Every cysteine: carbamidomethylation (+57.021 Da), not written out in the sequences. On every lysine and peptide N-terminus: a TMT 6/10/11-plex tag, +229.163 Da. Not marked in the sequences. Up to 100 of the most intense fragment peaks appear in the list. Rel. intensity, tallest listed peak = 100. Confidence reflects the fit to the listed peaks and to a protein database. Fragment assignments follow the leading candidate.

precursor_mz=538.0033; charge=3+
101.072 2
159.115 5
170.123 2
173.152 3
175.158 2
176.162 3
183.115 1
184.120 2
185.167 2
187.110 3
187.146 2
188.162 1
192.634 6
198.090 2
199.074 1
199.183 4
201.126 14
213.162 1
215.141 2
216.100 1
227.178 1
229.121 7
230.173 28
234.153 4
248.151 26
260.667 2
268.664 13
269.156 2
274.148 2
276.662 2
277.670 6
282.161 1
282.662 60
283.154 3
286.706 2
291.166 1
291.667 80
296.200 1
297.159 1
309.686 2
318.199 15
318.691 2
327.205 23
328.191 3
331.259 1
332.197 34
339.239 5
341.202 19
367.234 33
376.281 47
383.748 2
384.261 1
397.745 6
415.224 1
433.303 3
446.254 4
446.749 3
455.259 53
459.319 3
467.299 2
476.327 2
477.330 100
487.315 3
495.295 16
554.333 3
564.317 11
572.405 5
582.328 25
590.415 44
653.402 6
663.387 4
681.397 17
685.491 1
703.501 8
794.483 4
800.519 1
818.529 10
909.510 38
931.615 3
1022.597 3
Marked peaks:
y(1) +K	376.281
y(2) +T	477.330
y(3) +L	590.415
y(4) +I	703.501
y(5) +D	818.529
y(6) +L	931.615
b(1) +H	367.234
b(1)^2	184.120
b(2) +Q	495.295
b(2)^2	248.151
b(3) +S	582.328
b(3)^2	291.667
b(4) +V	681.397
b(4)^2	341.202
b(5) +L	794.483
b(5)^2	397.745
b(6) +D	909.510
b(6)^2	455.259
b(7) +I	1022.597
y(2)-H2O	459.319
y(3)-H2O	572.405
y(3)-H2O^2	286.706
y(4)-H2O	685.491
y(5)-H2O	800.519
b(3)-H2O	564.317
b(3)-H2O^2	282.662
b(3)-NH3^2	283.154
b(4)-H2O	663.387
b(4)-H2O^2	332.197
b(6)-H2O^2	446.254
b(6)-NH3^2	446.749
a(1)	339.239
a(2)	467.299
a(3)	554.333
a(4)	653.402
internal SV-CO	159.115
internal VL-CO	185.167
internal SV	187.110
internal LT-CO	187.146
internal QS-H2O	198.090
internal IL-CO	199.183
internal LD-CO	201.126
internal VL	213.162
internal LT	215.141
internal QS	216.100
internal IL	227.178
internal LD	229.121
internal VLD	328.191
internal SVLD	415.224
Imm-Q	101.072
whole tag	230.173
Call: HQSVLDILTK (prob. 99%)
Elemental formula: C67[13C]8H128N16[15N]2O20 | Share of listed intensity explained: 88% | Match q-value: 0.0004 | From protein: DUF1573 domain-containing protein (Dhaf_0391, B8G1T5) | Residues: 19-28 | Taxon: Desulfitobacterium hafniense

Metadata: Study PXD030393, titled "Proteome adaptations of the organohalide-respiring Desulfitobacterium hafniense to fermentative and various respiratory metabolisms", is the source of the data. Taxon: Desulfitobacterium hafniense DCB-2. Experimental condition: strain: DCB-2; material: cells; extract: OFF-Gel peptide fraction; fraction: 09. Protein cleavage by trypsin. Fragment spectra were generated by HCD and measured on Orbitrap Fusion Lumos.